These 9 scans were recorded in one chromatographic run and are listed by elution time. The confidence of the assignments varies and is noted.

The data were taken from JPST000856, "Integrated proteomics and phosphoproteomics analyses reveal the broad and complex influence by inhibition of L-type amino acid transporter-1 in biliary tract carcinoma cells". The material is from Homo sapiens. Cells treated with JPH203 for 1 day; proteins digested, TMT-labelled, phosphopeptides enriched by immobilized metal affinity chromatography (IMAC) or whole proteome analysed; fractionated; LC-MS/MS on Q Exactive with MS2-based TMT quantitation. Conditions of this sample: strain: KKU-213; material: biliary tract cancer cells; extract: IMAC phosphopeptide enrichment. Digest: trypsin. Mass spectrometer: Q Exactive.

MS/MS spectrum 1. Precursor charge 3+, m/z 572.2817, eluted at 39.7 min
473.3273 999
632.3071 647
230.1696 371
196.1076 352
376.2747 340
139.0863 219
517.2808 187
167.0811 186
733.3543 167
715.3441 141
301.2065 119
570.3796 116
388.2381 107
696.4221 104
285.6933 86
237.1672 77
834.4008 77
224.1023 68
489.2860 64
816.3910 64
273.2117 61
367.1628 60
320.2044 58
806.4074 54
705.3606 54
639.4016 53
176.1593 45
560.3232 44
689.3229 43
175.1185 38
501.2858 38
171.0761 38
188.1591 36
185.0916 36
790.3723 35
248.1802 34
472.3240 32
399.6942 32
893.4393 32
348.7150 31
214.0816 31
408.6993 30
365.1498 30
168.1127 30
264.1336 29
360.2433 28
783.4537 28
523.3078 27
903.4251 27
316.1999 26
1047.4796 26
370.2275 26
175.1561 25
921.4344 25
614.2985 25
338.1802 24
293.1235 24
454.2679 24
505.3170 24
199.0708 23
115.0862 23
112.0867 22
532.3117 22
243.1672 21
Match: [TMT6plex]-ASEDTTSGS[Phospho]PPK[TMT6plex] - firm, 99%
Chemical formula: C63[13C]8H118N15[15N]2O29P | Theoretical neutral mass: 1713.8228 Da | Intensity explained: 70% | Cleavages seen: 10 of 11 | Source protein: Apoptosis inhibitor 5 (API5, Q9BZZ5) | Organism: Homo sapiens | Neutral mass: 1713.823 Da
Labelled peaks: 376.2747 (y1) | 473.3273 (y2) | 237.1672 (y2^2) | 570.3796 (y3) | 285.6933 (y3^2) | 301.2065 (b1) | 388.2381 (b2) | 517.2808 (b3) | 632.3071 (b4) | 733.3543 (b5) | 834.4008 (b6) | 921.4344 (b7) | 639.4016 (y4-H3PO4) | 320.2044 (y4-H3PO4^2) | 696.4221 (y5-H3PO4) | 348.7150 (y5-H3PO4^2) | 783.4537 (y6-H3PO4) | 370.2275 (b2-H2O) | 614.2985 (b4-H2O) | 715.3441 (b5-H2O) | 816.3910 (b6-H2O) | 903.4251 (b7-H2O) | 1047.4796 (b9-H3PO4) | 273.2117 (a1) | 360.2433 (a2) | 489.2860 (a3) | 705.3606 (a5) | 806.4074 (a6) | 893.4393 (a7) | 230.1696 (intact tag)

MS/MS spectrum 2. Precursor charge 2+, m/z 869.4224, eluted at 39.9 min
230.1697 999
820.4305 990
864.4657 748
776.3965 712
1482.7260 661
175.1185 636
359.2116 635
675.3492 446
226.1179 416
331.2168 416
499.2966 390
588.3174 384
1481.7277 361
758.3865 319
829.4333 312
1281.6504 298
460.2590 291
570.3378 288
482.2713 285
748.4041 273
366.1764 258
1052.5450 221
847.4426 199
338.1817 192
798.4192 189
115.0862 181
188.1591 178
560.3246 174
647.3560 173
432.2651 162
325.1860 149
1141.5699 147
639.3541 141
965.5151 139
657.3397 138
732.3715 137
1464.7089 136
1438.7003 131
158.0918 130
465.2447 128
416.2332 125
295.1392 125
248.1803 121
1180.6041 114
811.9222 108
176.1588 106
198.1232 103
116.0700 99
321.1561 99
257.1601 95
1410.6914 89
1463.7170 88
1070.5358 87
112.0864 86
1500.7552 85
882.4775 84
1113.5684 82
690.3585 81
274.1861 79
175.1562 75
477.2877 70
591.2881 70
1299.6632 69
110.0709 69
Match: [TMT6plex]-ETQSTPQS[Phospho]APQVR - firm, 99%
Chemical formula: C66[13C]4H118N20[15N]O28P | Theoretical neutral mass: 1736.8297 Da | Intensity explained: 69% | Cleavages seen: 9 of 12 | Source protein: Ras GTPase-activating protein nGAP (RASAL2, Q9UJF2) | Organism: Homo sapiens | Neutral mass: 1736.830 Da
Labelled peaks: 175.1185 (y1) | 274.1861 (y2) | 499.2966 (y4) | 570.3378 (y5) | 359.2116 (b1) | 460.2590 (b2) | 588.3174 (b3) | 675.3492 (b4) | 776.3965 (b5) | 158.0918 (y1-NH3) | 257.1601 (y2-NH3) | 482.2713 (y4-NH3) | 639.3541 (y6-H3PO4) | 864.4657 (y8-H3PO4) | 965.5151 (y9-H3PO4) | 1052.5450 (y10-H3PO4) | 1180.6041 (y11-H3PO4) | 1281.6504 (y12-H3PO4) | 657.3397 (b4-H2O) | 758.3865 (b5-H2O) | 1070.5358 (b8-H3PO4) | 1141.5699 (b9-H3PO4) | 331.2168 (a1) | 432.2651 (a2) | 560.3246 (a3) | 647.3560 (a4) | 748.4041 (a5) | 820.4305 (precursor-H3PO4^2) | 198.1232 (int. PQ-CO) | 226.1179 (int. PQ) | 325.1860 (int. PQV) | 112.0864 (R-NH3 immonium) | 230.1697 (intact tag)

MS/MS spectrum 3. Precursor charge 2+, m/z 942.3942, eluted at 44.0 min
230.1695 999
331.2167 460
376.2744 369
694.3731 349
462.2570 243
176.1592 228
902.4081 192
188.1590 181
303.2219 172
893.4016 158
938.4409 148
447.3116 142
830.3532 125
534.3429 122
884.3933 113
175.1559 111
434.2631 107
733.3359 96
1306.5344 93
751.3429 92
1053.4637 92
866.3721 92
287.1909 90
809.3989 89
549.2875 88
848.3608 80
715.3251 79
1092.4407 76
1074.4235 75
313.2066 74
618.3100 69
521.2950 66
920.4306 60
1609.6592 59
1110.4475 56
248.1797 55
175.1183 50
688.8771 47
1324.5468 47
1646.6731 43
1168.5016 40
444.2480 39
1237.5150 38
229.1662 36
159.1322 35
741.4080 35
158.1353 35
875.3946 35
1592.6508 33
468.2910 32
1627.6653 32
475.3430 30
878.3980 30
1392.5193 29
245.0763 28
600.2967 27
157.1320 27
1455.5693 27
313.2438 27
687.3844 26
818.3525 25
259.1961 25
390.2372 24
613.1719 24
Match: [TMT6plex]-TMSS[Phospho]DDEDC[Carbamidomethyl]SAK[TMT6plex] - firm, 99%
Chemical formula: C65[13C]8H121N16[15N]2O33PS2 | Theoretical neutral mass: 1882.7732 Da | Intensity explained: 63% | Cleavages seen: 11 of 11 | Source protein: Integrator complex subunit 10 (INTS10, Q9NVR2) | Organism: Homo sapiens | Neutral mass: 1882.774 Da
Labelled peaks: 376.2744 (y1) | 447.3116 (y2) | 534.3429 (y3) | 694.3731 (y4) | 809.3989 (y5) | 938.4409 (y6) | 1053.4637 (y7) | 1168.5016 (y8) | 331.2167 (b1) | 462.2570 (b2) | 549.2875 (b3) | 920.4306 (y6-H2O) | 1237.5150 (y9-H3PO4) | 1324.5468 (y10-H3PO4) | 444.2480 (b2-H2O) | 618.3100 (b4-H3PO4) | 733.3359 (b5-H3PO4) | 848.3608 (b6-H3PO4) | 1092.4407 (b8-H3PO4) | 303.2219 (a1) | 434.2631 (a2) | 521.2950 (a3) | 893.4016 (precursor-H3PO4^2) | 245.0763 (int. DE) | 230.1695 (intact tag)

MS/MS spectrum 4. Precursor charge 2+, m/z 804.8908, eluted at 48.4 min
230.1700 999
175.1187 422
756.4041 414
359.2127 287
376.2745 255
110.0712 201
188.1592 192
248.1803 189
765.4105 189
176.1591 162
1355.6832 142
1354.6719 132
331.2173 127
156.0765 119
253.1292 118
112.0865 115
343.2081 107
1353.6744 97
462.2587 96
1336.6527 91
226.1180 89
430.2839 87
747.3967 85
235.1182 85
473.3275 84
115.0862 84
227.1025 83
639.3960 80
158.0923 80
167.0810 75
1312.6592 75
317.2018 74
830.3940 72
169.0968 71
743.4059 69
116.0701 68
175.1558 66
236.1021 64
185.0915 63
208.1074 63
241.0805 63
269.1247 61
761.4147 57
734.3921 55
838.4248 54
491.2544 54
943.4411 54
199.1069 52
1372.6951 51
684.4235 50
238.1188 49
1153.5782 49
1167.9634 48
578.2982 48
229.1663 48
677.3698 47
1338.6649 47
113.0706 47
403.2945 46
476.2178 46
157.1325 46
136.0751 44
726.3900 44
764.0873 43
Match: no peptide assigned
Neutral mass: 1607.767 Da

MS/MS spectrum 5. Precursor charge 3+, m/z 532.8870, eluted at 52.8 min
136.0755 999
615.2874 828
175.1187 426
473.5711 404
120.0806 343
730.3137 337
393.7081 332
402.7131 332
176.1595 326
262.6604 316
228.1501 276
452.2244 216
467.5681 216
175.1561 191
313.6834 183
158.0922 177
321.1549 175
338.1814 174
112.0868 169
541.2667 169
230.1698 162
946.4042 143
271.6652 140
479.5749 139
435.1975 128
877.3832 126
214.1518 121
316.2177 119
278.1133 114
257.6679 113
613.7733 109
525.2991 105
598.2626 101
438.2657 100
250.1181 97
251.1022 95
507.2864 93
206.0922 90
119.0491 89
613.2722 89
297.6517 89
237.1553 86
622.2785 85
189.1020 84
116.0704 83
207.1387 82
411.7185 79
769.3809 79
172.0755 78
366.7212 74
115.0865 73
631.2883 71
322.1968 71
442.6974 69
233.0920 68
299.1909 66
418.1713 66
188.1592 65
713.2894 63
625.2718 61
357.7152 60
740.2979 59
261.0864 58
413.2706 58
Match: [TMT6plex]-S[Phospho]RS[Phospho]FDYNYR - firm, 99%
Chemical formula: C61[13C]4H96N17[15N]O25P2 | Theoretical neutral mass: 1595.6374 Da | Intensity explained: 48% | Cleavages seen: 6 of 8 | Source protein: Serine/arginine-rich splicing factor 10 (SRSF10, O75494) | Organism: Homo sapiens | Neutral mass: 1595.639 Da
Labelled peaks: 175.1187 (y1) | 338.1814 (y2) | 452.2244 (y3) | 615.2874 (y4) | 730.3137 (y5) | 877.3832 (y6) | 158.0922 (y1-NH3) | 321.1549 (y2-NH3) | 435.1975 (y3-NH3) | 598.2626 (y4-NH3) | 713.2894 (y5-NH3) | 946.4042 (y7-H3PO4) | 228.1501 (b2-H3PO4^2) | 442.6974 (b5-H3PO4^2) | 250.1181 (int. YN-CO) | 278.1133 (int. YN) | 112.0868 (R-NH3 immonium) | 120.0806 (F immonium) | 136.0755 (Y immonium) | 230.1698 (intact tag)

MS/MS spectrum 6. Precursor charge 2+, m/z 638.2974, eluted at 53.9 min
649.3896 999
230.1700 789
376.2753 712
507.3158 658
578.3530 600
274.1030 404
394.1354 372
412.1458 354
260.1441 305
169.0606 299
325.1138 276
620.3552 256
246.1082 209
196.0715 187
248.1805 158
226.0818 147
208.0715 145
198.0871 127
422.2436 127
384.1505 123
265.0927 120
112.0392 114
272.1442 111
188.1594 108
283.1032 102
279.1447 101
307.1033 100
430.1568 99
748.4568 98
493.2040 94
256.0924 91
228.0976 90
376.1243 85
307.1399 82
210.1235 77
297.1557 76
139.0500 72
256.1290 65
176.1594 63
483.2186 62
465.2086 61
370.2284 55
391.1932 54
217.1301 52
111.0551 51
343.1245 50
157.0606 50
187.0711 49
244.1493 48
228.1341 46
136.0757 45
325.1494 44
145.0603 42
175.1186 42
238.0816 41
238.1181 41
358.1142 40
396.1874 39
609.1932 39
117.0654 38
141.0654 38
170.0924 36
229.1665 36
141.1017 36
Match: [Acetyl]-SGSS[Phospho]SVAAMK[TMT6plex] - fair, 65% or [Acetyl]-SGSSS[Phospho]VAAMK[TMT6plex] - speculative, 25%
Same sequence; the site is what is uncertain.
Source protein: Guanine nucleotide-binding protein G(I)/G(S)/G(O) subunit gamma-5 (GNG5, P63218) | Organism: Homo sapiens | Neutral mass: 1274.580 Da
Labelled peaks, assuming the first: 376.2753 (y1) | 507.3158 (y2) | 578.3530 (y3) | 649.3896 (y4) | 748.4568 (y5) | 187.0711 (b2) | 274.1030 (b3) | 169.0606 (b2-H2O) | 256.0924 (b3-H2O) | 343.1245 (b4-H3PO4) | 430.1568 (b5-H3PO4) | 609.1932 (b6-H2O) | 246.1082 (a3) | 117.0654 (int. GS-CO) | 145.0603 (int. GS) | 230.1700 (intact tag)

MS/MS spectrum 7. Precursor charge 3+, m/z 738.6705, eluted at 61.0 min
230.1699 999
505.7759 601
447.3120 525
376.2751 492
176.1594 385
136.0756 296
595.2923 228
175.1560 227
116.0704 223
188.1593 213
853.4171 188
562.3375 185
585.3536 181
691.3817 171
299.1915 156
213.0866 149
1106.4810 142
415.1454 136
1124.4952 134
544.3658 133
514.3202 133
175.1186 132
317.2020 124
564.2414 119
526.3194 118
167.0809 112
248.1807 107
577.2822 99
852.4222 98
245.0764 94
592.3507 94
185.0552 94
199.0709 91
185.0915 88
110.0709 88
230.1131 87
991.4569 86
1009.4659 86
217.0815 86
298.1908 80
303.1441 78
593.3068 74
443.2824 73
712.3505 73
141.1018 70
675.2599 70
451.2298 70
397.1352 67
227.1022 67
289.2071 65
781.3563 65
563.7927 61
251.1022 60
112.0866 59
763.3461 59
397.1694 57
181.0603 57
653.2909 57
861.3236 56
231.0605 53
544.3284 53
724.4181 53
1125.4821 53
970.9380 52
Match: [TMT6plex]-S[Phospho]YDEGLDDYREDAK[TMT6plex] - firm, 98%
Chemical formula: C86[13C]8H143N20[15N]2O37P | Theoretical neutral mass: 2212.9931 Da | Intensity explained: 44% | Cleavages seen: 8 of 13 | Source protein: Rho GTPase-activating protein 21 (ARHGAP21, Q5T5U3) | Organism: Homo sapiens | Neutral mass: 2212.990 Da
Labelled peaks: 376.2751 (y1) | 447.3120 (y2) | 562.3375 (y3) | 691.3817 (y4) | 505.7759 (y6^2) | 397.1694 (b1) | 675.2599 (b3) | 861.3236 (b5) | 544.3284 (y3-H2O) | 577.2822 (b3-H3PO4) | 763.3461 (b5-H3PO4) | 991.4569 (b7-H3PO4) | 1106.4810 (b8-H3PO4) | 564.2414 (int. DYRE) | 112.0866 (R-NH3 immonium) | 136.0756 (Y immonium) | 230.1699 (intact tag)

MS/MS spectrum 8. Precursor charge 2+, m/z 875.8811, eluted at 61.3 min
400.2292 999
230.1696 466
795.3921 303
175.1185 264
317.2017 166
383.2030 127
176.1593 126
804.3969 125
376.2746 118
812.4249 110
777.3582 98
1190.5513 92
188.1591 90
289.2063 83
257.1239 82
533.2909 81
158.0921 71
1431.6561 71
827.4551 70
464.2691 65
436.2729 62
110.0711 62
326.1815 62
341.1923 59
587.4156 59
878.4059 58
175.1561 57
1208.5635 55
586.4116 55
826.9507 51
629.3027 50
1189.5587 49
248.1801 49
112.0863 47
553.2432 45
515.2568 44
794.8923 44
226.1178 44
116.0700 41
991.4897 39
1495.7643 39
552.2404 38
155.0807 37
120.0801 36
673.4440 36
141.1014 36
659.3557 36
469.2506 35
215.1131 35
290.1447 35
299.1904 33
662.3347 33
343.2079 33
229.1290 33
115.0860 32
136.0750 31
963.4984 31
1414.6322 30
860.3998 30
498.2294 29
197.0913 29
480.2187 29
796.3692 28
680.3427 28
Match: [TMT6plex]-SFS[Phospho]EDTLM[Oxidation]DGPAR - tentative, 60% or [TMT6plex]-SFSEDT[Phospho]LM[Oxidation]DGPAR - speculative, 35%
Same sequence; the site is what is uncertain.
Source protein: SH2 domain-containing protein 3A (SH2D3A, Q9BRG2) | Organism: Homo sapiens | Neutral mass: 1749.748 Da
Labelled peaks, assuming the first: 175.1185 (y1) | 343.2079 (y3) | 400.2292 (y4) | 515.2568 (y5) | 317.2017 (b1) | 464.2691 (b2) | 158.0921 (y1-NH3) | 229.1290 (y2-NH3) | 326.1815 (y3-NH3) | 383.2030 (y4-NH3) | 498.2294 (y5-NH3) | 812.4249 (y8-CH4SO) | 552.2404 (y10-NH3^2) | 533.2909 (b3-H3PO4) | 662.3347 (b4-H3PO4) | 777.3582 (b5-H3PO4) | 878.4059 (b6-H3PO4) | 991.4897 (b7-H3PO4) | 289.2063 (a1) | 436.2729 (a2) | 155.0807 (int. GP) | 226.1178 (int. GPA) | 112.0863 (R-NH3 immonium) | 120.0801 (F immonium) | 230.1696 (intact tag)

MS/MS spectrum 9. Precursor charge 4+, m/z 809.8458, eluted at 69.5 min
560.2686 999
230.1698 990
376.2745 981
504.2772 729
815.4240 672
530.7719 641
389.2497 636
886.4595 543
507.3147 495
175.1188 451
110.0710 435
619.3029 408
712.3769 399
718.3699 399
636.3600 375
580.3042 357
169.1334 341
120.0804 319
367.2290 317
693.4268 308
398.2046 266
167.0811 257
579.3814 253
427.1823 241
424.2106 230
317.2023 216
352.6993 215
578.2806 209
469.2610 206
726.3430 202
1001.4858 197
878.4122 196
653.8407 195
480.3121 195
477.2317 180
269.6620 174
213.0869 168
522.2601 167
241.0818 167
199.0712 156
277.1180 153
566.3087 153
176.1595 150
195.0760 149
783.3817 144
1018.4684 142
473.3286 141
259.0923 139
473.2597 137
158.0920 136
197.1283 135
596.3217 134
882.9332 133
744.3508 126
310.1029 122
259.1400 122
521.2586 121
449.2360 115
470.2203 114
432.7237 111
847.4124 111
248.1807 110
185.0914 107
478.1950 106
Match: [TMT6plex]-HIVNHDDVFEES[Phospho]EELS[Phospho]SDEEMK[TMT6plex] - speculative, 35% or [TMT6plex]-HIVNHDDVFEESEELS[Phospho]S[Phospho]DEEMK[TMT6plex] - speculative, 30% or [TMT6plex]-HIVNHDDVFEES[Phospho]EELSS[Phospho]DEEMK[TMT6plex] - speculative, 25%
Same sequence; the site is what is uncertain.
Source protein: Erbin (ERBIN, Q96RT1) | Organism: Homo sapiens | Neutral mass: 3235.354 Da
Labelled peaks, assuming the first: 376.2745 (y1) | 507.3147 (y2) | 636.3600 (y3) | 367.2290 (b1) | 480.3121 (b2) | 579.3814 (b3) | 693.4268 (b4) | 473.2597 (b6^2) | 530.7719 (b7^2) | 580.3042 (b8^2) | 653.8407 (b9^2) | 718.3699 (b10^2) | 522.2601 (b11^3) | 110.0710 (H immonium) | 120.0804 (F immonium) | 230.1698 (intact tag)